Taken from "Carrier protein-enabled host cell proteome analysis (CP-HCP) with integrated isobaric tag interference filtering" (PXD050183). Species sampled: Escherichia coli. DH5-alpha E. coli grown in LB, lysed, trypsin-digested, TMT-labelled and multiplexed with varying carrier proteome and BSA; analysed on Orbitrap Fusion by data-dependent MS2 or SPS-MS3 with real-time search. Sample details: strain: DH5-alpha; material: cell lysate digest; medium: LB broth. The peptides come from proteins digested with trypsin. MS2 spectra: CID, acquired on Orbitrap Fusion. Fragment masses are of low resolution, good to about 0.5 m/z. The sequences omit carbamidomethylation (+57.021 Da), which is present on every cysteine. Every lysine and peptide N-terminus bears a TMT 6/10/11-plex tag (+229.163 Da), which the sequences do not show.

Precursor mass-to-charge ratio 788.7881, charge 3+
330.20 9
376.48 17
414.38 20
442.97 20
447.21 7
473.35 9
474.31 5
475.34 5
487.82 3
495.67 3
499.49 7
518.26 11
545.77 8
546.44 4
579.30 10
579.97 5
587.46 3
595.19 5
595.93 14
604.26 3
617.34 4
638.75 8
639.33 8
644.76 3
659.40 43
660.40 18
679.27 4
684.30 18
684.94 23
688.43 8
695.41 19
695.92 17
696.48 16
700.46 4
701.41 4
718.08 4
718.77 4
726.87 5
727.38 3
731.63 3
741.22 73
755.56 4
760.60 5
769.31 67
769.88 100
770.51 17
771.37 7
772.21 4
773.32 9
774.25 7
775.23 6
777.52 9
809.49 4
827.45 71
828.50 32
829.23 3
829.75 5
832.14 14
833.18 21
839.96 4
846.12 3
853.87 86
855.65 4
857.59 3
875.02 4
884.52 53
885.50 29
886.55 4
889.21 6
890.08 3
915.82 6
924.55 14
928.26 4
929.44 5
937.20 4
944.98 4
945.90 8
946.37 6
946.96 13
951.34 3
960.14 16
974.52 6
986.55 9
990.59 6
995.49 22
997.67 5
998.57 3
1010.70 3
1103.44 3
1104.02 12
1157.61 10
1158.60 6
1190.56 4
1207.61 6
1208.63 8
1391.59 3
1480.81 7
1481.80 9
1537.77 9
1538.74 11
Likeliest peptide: HVLLADETVCIGPAPSVK
Posterior probability: 99%
Formula: C100[13C]8H180N24[15N]2O30S | Calculated monoisotopic mass: 2363.3288 Da | Explained intensity: 52% | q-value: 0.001 | Observed mass: 2363.342 Da | Order not shown by the fragments: H1-V9, P13-A14, P15-V17
Fragment ions: y4(2+) = 330.20 | y1 = 376.48 | y6(2+) = 414.38 | y7(2+) = 442.97 | b3 or y9(2+) = 579.30 | y4 = 659.40 | y4 M+1 = 660.40 | b10(2+) = 684.30 | b11(2+) = 741.22 | b12(2+) = 769.88 | y6 = 827.45 | y6 M+1 = 828.50 | b14(2+) = 853.87 | y7 = 884.52 | y7 M+1 = 885.50 | b17(2+) = 995.49 | y8 = 997.67 | y8 M+1 = 998.57 | y9 = 1157.61 | y9 M+1 = 1158.60 | b9 = 1207.61 | b11 = 1480.81 | b12 = 1537.77